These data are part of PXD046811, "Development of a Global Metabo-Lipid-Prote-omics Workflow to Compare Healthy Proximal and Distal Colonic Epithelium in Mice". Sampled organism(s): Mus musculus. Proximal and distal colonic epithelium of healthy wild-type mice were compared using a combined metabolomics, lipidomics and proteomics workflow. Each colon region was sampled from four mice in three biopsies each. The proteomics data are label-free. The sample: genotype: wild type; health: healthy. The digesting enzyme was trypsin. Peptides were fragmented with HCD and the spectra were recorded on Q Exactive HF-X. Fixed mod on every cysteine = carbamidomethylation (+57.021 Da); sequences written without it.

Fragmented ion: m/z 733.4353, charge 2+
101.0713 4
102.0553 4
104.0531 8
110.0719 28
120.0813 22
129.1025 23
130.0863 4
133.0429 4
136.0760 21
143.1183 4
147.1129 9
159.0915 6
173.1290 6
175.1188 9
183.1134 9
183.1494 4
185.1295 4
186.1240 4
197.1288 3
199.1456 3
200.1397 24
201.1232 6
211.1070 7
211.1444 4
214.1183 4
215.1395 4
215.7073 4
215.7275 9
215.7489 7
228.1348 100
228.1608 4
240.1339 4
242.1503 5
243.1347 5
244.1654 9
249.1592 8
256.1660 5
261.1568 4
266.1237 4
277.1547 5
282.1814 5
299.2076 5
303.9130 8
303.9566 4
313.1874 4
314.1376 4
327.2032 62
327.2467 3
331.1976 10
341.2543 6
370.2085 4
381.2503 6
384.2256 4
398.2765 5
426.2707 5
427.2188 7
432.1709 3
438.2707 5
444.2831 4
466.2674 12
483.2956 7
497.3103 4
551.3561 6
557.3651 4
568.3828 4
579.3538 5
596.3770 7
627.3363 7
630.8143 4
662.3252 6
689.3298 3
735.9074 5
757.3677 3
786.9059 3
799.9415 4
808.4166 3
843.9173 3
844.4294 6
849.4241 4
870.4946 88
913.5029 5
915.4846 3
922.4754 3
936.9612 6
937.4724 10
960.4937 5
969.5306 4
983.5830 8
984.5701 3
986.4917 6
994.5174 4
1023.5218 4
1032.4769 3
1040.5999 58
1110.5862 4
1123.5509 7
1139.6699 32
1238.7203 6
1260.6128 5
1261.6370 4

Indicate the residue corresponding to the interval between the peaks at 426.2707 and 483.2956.
Between the peaks lies a gap of 57.0249, matching glycine (G), for which the residue mass is 57.0215.

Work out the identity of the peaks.
y1 = 147.1129; y2 = 244.1654; y3 = 331.1976; y4 = 444.2831; y5 = 557.3651; y8 = 870.4946; y9 = 983.5830; y10 = 1040.5999; y11 = 1139.6699; b2 = 228.1348; b3 = 327.2032; b4 = 426.2707; b5 = 483.2956; b6 = 596.3770; y1-H2O = 129.1025; y1-NH3 = 130.0863; y3-H2O = 313.1874; b2-NH3 = 211.1070; b5-NH3 = 466.2674; b6-NH3 = 579.3538; a2 = 200.1397; a3 = 299.2076; a4 = 398.2765; a6 = 568.3828; internal IS-CO = 173.1290; internal IS-H2O = 183.1134; internal IP-CO = 183.1494; internal NV-CO = 186.1240; internal VV = 199.1456; internal IS = 201.1232; internal IP = 211.1444; internal NV = 214.1183; internal EI-CO = 215.1395; internal EI = 243.1347; internal VVG = 256.1660; internal PSE = 314.1376; internal NVVG = 370.2085; internal IPSE = 427.2188; internal PSEIIS = 627.3363; imm. E = 102.0553

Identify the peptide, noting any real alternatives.
#1 LNVVGIPSEIISPK (confident)

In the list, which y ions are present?
y1, y2, y3, y4, y5, y8, y9, y10 and y11.

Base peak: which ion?
m/z 228.1348, ion b2, the first 2 residues (LN), charge 1+.

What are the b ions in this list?
b2, b3, b4, b5 and b6.